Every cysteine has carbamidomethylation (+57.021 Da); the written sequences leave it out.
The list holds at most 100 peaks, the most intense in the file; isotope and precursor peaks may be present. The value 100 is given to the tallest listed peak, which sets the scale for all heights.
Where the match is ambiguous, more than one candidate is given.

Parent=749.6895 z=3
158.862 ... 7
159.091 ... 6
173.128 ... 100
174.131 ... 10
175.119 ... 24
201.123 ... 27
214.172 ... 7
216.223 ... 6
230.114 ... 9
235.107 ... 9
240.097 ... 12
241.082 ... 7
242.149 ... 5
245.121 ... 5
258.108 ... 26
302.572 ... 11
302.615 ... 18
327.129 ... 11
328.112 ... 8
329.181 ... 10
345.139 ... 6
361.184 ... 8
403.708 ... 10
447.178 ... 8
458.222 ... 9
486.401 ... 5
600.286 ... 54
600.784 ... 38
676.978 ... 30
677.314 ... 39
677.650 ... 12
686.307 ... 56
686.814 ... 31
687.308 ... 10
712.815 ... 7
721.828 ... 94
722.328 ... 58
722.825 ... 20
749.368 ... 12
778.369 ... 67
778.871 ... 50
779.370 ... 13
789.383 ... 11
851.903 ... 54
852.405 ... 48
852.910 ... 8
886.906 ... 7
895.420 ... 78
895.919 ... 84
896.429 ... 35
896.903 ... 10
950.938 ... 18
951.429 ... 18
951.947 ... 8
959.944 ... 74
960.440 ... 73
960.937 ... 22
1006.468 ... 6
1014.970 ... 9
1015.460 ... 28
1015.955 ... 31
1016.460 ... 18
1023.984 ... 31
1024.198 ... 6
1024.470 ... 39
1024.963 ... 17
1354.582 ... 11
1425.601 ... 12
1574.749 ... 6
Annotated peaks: 175.119 y1 +R, 361.184 y3 +GE, 403.708 y7++, 600.286 y10++ +TYE, 686.307 y12++ +GD, 721.828 y13++ +A, 778.369 y14++ +I, 851.903 y15++ +F, 895.420 y16++ +S, 959.944 y17++ +E, 201.123 b2 +SL, 329.181 b3 +Q, 458.222 b4 +E, 789.383 y7-NH3, 1354.582 y12-NH3, 712.815 y13-H2O++, 886.906 y16-NH3++, 950.938 y17-H2O++, 1014.970 y18-H2O++, 1015.460 y18-NH3++, 173.128 a2, 230.114 internal QE-CO, 235.107 internal SF, 240.097 internal QE-H2O, 242.149 internal LQ, 258.108 internal QE, 327.129 internal QES-H2O, 345.139 internal QES, 174.131 a2 isotope, 600.784 y10++ isotope, 686.814 y12++ isotope, 722.328 y13++ isotope, 722.825 y13++ 2nd isotope, 778.871 y14++ isotope, 779.370 y14++ 2nd isotope, 852.405 y15++ isotope, 852.910 y15++ 2nd isotope, 895.919 y16++ isotope, 960.440 y17++ isotope, 960.937 y17++ 2nd isotope, 1015.955 y18-NH3++ isotope, 1016.460 y18-NH3++ 2nd isotope
Peptide candidates:
- SLQESFIAGDTYETSTRGER (confident)
Modifications: none
Molecular formula: C94H147N27O37
Calculated mass: 2246.0451 Da
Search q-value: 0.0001
From protein: BTB domain transcription factor (ASPBRDRAFT_178093, A0A1L9UKB6)
Position in protein: 457-476
Organism: Aspergillus brasiliensis

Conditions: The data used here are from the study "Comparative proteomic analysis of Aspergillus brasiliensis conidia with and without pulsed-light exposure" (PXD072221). In terms of species, the sample is from Aspergillus brasiliensis CBS 101740. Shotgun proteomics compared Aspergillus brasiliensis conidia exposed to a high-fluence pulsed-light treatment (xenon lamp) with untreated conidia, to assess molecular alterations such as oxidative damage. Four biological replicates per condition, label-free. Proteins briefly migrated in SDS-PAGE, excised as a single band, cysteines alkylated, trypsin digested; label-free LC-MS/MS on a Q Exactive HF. Sample conditions: strain: CBS 101740; material: conidia; treatment: untreated control; dose: 0 J/cm2. The digesting enzyme was trypsin. Spectra from Q Exactive HF.